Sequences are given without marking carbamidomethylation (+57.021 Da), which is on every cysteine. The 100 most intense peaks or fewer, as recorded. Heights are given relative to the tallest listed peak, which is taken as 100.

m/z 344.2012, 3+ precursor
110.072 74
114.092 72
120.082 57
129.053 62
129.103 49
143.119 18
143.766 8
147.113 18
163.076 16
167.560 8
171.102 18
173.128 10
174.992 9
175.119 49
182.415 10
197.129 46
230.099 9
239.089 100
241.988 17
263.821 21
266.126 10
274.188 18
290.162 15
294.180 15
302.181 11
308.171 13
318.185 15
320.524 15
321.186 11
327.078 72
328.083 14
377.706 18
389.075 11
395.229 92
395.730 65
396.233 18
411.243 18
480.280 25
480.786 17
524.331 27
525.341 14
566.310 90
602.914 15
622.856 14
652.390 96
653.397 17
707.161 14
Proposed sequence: AGLHQLHVR
ID confidence: confident, 99%
Also possible: none
Modifications: none; Formula: C45H75N17O11; Precursor mass error: -1.4 ppm; Explained intensity: 41%; Bonds covered: 7 of 8; Source protein: C-type lectin domain family 11 member A (CLEC11A, Q9Y240); Location: 120-128; Residues whose order the peaks leave open: G2-L3
Peak labels: 110.072 immonium H, 175.119 y1, 263.821 y6^3, 274.188 y2, 308.171 int. GLH, 318.185 y5-NH3^2, 320.524 y8^3, 395.229 y6^2, 395.730 y6^2 iso1, 396.233 y6^2 iso2, 411.243 y3, 480.280 y8^2, 480.786 y8^2 iso1, 524.331 y4, 652.390 y5, 653.397 y5 iso1

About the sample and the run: This sample is of Homo sapiens origin. Fragment ions were generated by HCD.